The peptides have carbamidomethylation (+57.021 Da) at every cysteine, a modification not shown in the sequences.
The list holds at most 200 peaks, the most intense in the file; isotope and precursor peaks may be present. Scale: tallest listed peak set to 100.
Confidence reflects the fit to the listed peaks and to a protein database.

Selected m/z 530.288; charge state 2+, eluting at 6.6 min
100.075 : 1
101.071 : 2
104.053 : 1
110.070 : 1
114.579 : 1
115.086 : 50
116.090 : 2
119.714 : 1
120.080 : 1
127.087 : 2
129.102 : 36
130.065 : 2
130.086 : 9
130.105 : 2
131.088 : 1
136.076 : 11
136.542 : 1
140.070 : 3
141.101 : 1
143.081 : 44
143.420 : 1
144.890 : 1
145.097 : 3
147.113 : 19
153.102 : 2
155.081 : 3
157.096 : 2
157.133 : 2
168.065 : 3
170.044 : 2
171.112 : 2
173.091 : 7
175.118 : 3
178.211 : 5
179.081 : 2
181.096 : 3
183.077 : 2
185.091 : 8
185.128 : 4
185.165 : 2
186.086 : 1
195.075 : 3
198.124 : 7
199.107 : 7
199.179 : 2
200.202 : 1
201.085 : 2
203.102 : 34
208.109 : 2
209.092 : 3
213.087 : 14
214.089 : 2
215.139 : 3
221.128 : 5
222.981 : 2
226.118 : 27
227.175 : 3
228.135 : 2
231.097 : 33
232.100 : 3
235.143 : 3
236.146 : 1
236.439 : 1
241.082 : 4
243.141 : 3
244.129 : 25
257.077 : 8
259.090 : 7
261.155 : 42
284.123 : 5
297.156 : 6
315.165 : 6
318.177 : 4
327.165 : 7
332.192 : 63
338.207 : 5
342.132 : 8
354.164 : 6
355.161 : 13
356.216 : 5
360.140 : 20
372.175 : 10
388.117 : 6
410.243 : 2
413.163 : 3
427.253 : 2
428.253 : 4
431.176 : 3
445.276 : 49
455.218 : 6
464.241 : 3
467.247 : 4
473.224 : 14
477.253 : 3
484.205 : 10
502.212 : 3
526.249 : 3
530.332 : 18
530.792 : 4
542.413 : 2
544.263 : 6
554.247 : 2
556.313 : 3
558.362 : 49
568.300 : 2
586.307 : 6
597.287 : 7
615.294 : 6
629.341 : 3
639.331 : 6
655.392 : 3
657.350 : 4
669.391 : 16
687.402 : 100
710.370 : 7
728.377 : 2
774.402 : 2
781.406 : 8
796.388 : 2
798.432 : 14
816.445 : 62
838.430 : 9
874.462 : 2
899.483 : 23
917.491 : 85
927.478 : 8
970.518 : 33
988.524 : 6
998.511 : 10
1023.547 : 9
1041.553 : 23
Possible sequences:
1) AATEELLANK [0.99]
Modified residues: none | Theoretical neutral mass: 1058.5608 Da | Share of listed intensity explained: 77% | Residues whose order the peaks leave open: none
Fragment assignments: 687.40 y(6), 917.49 y(8), 332.19 y(3), 816.45 y(7), 115.09 a(2), 558.36 y(5), 445.28 y(4), 143.08 b(2), 261.16 y(2), 129.10 y(1)-H2O, 203.10 int. TE-CO, 970.52 y(9)-H2O, 231.10 int. TE, 226.12 b(3)-H2O, 244.13 b(3), 899.48 y(8)-H2O, 360.14 int. TEE, 147.11 y(1), 669.39 y(6)-H2O, 213.09 int. TE-H2O, 473.22 int. TEEL, 798.43 y(7)-H2O, 355.16 b(4)-H2O, 372.18 int. EEL, 484.21 b(5)-H2O, 130.09 y(1)-NH3, 781.41 b(8)-H2O, 342.13 int. TEE-H2O, 173.09 int. AT, 259.09 int. EE, 597.29 b(6)-H2O, 710.37 b(7)-H2O, 988.52 y(9), 354.16 int. EEL-H2O, 315.17 y(3)-NH3, 615.29 b(6), 338.21 int. ELL-H2O, 356.22 int. ELL, 241.08 int. EE-H2O, 185.13 int. LA, 428.25 y(4)-NH3, 155.08 int. AT-H2O, 145.10 int. AT-CO, 227.18 int. LL, 502.21 b(5), 232.10 int. TE+i, 431.18 int. ATEE, 427.25 int. ELLA, 157.13 int. LA-CO, 116.09 a(2)+i, 728.38 b(7), 130.11 y(1)-H2O+i, 214.09 int. TE-H2O+i, 199.18 int. LL-CO, 186.09 int. AN, 131.09 y(1)-NH3+i

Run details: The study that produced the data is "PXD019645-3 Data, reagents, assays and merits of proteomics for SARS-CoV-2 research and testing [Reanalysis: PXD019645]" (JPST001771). Sample conditions: material: cells. Cleaved with trypsin. What were the spectra measured on? Orbitrap Fusion Lumos.